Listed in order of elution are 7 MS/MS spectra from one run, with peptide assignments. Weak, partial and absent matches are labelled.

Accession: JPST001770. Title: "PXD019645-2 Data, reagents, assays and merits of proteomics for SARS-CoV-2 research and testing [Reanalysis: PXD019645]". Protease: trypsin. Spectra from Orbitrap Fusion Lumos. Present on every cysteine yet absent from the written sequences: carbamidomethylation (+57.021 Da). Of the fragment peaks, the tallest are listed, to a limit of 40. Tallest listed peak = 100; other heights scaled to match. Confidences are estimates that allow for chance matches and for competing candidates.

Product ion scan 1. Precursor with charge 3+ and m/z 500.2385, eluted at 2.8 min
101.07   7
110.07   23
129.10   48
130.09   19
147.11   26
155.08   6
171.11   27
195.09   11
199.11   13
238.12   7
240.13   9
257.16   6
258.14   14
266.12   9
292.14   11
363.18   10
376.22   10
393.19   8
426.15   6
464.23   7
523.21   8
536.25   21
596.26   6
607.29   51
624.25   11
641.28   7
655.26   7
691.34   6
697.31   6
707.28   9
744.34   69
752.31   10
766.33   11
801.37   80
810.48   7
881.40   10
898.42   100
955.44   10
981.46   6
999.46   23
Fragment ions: nothing assigned
Shortlist: no peptide assigned

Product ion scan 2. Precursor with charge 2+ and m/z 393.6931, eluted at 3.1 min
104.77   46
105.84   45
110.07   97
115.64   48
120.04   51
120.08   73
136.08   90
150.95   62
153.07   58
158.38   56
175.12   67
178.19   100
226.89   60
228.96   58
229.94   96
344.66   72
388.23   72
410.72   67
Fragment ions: nothing assigned
Shortlist: no confident match

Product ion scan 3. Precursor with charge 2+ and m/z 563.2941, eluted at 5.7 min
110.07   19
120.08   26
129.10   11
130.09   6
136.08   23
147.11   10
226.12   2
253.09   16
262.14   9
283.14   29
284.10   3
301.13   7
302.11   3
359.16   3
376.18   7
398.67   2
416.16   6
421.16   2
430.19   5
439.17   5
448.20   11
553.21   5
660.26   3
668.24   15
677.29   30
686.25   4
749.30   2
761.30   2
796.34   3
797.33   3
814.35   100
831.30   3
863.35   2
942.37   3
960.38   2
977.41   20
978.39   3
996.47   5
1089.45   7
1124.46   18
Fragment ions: nothing assigned
Shortlist: not identified

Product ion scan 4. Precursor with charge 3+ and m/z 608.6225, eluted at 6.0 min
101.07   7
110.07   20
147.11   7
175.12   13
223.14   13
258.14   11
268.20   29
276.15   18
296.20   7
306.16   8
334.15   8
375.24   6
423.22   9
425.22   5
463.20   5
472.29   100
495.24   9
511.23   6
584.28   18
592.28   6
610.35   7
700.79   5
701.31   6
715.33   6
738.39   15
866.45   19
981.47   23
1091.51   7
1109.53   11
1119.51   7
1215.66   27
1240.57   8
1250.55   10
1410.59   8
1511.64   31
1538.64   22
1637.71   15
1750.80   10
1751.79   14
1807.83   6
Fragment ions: nothing assigned
Shortlist: none found

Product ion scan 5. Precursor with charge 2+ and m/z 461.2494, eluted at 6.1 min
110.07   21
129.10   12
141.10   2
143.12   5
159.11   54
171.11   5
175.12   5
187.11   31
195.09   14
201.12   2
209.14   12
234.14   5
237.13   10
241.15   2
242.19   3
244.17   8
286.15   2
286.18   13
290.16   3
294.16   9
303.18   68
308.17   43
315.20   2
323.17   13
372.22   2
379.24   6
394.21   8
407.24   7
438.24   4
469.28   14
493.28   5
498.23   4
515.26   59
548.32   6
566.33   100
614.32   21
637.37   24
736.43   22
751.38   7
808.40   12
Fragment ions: nothing assigned
Shortlist: none found

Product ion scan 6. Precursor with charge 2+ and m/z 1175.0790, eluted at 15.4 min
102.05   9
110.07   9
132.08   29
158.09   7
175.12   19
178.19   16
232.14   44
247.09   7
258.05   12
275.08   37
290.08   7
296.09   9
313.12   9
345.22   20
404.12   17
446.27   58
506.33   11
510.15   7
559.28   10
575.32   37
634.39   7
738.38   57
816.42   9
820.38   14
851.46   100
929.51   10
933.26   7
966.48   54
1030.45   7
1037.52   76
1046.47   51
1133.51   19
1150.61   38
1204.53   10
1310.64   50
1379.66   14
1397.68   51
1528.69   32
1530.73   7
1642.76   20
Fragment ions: nothing assigned
Shortlist: no peptide assigned
Some peaks fit a peptide that may have been co-isolated: NCEGEDNMSCLADLYETLGR, charge 2, m/z 1173.99; its peaks: y1 175.12, y2 232.14, b2 275.08, b3 404.12, y4 446.27, y5 575.32, y6 738.38, y7 851.46, y8 966.48, y9 1037.52, y10 1150.61, y11 1310.64, y12 1397.68, y14 1642.76

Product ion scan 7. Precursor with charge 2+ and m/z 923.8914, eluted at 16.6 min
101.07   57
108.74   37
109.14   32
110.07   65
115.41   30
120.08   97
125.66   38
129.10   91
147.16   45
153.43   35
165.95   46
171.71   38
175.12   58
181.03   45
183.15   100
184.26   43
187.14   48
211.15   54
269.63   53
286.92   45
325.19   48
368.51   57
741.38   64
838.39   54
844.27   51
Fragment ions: nothing assigned
Shortlist: unassigned